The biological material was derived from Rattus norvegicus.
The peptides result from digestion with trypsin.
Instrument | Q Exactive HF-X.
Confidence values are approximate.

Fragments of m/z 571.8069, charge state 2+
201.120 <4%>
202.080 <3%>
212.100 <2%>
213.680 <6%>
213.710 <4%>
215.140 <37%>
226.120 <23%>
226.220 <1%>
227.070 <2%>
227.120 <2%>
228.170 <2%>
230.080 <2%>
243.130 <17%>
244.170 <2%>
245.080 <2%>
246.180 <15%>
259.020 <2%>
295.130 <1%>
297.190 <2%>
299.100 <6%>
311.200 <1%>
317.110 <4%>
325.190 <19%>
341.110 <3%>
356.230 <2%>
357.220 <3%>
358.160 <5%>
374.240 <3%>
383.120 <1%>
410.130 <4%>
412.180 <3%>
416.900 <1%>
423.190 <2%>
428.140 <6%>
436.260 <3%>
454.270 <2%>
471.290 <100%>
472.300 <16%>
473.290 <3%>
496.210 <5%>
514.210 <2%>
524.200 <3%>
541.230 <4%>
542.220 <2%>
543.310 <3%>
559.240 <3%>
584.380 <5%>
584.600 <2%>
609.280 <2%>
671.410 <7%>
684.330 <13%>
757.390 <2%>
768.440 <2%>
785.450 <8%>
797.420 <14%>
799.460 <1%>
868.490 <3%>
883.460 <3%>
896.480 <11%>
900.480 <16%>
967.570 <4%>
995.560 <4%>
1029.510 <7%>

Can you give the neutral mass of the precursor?
1141.599 Da = 2 × (m/z − 1.00728).

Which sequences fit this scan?
LEDNSIPQVK (confidence 99%)

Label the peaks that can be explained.
246.180	y2 +VK
374.240	y3 +Q
471.290	y4 +P
584.380	y5 +I
671.410	y6 +S
785.450	y7 +N
900.480	y8 +D
1029.510	y9 +E
243.130	b2 +LE
358.160	b3 +D
559.240	b5 +NS
228.170	y2-H2O
356.230	y3-H2O
357.220	y3-NH3
454.270	y4-NH3
768.440	y7-NH3
883.460	y8-NH3
541.230	b5-H2O
542.220	b5-NH3
215.140	a2
202.080	NS internal
226.120	PQ internal
299.100	DNS-H2O internal
317.110	DNS internal

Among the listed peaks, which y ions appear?
y2, y3, y4, y5, y6, y7, y8 and y9.